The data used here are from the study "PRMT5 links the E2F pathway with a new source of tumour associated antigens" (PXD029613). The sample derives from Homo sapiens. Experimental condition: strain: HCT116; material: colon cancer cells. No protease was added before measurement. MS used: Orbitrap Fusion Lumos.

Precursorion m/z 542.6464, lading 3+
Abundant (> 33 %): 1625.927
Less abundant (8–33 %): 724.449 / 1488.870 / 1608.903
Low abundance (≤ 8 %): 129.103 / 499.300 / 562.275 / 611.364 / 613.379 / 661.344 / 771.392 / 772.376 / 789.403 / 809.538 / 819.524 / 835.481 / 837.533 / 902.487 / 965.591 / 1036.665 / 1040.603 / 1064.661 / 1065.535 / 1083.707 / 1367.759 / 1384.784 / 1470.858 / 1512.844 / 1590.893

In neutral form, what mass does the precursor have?
Using (m/z − 1.00728) × 3, the mass is 1624.917 Da.

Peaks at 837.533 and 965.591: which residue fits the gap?
That is a gap of 128.058, so it matches glutamine (Q) (residue mass 128.059).

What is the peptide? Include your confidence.
IQRTPKIQVYSRH (prob. 99%)

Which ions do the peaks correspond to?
{"b4": 499.300, "y4": 562.275, "y5": 661.344, "b6": 724.449, "y6-H2O": 771.392, "y6-NH3": 772.376, "y6": 789.403, "a7": 809.538, "b7-H2O": 819.524, "b7": 837.533, "y7": 902.487, "b8": 965.591, "a9": 1036.665, "b9": 1064.661, "y11-NH3": 1367.759, "y11": 1384.784, "b12": 1470.858, "y12": 1512.844, "p": 1625.927}

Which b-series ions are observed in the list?
b4, b6, b7, b8, b9 and b12.

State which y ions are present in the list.
y4, y5, y6, y7, y11 and y12.